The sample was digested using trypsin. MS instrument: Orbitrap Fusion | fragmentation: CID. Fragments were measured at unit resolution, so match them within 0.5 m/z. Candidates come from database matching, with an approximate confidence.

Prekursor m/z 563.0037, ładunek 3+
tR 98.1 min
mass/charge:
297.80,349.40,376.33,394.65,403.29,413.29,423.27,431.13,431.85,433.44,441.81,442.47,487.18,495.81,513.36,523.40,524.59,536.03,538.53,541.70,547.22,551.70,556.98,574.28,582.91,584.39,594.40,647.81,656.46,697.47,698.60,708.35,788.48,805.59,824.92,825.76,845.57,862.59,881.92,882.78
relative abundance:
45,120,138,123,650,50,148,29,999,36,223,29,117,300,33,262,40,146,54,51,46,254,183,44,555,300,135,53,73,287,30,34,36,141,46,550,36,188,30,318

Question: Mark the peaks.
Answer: 297.80 y3^2, 349.40 b5^2, 376.33 y1, 403.29 y5^2, 413.29 b6^2, 431.85 y6^2, 441.81 b7^2, 495.81 y7^2, 513.36 b3, 523.40 y2, 524.59 y2 isotope, 538.53 b9-H2O^2, 582.91 b10^2, 584.39 b4, 594.40 y3, 656.46 b11^2, 697.47 b5, 698.60 b5 isotope, 708.35 y4, 788.48 y5-NH3, 805.59 y5, 825.76 b6, 862.59 y6, 882.78 b7

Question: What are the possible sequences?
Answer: (+229.16)-GLLAIQGPNAM(+15.99)K(+229.16) (99%)

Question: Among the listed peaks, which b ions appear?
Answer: b3, b4, b5, b6, b7, b10 and b11.